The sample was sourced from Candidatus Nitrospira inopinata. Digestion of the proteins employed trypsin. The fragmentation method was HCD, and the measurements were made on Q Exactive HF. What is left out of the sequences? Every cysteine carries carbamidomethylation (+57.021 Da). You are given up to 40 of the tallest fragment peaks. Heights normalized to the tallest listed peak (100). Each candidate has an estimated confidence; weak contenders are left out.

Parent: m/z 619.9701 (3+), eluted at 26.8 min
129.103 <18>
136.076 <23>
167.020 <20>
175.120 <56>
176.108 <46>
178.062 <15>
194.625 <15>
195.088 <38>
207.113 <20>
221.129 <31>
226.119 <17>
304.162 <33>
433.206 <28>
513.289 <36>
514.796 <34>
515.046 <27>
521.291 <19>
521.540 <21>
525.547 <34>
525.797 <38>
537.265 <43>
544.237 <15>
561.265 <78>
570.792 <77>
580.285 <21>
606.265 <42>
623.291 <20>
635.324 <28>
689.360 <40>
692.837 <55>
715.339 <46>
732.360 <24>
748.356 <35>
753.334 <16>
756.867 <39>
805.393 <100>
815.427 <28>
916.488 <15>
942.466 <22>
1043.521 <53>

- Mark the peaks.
  175.120,y1
513.289,y8²⁺
635.324,y10²⁺
692.837,y11²⁺
756.867,y12²⁺
805.393,y13²⁺
537.265,y13³⁺
748.356,y12-NH3²⁺
221.129,a2

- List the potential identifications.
  FTPQDEDIHMAIERR
Conf.: very high, 99%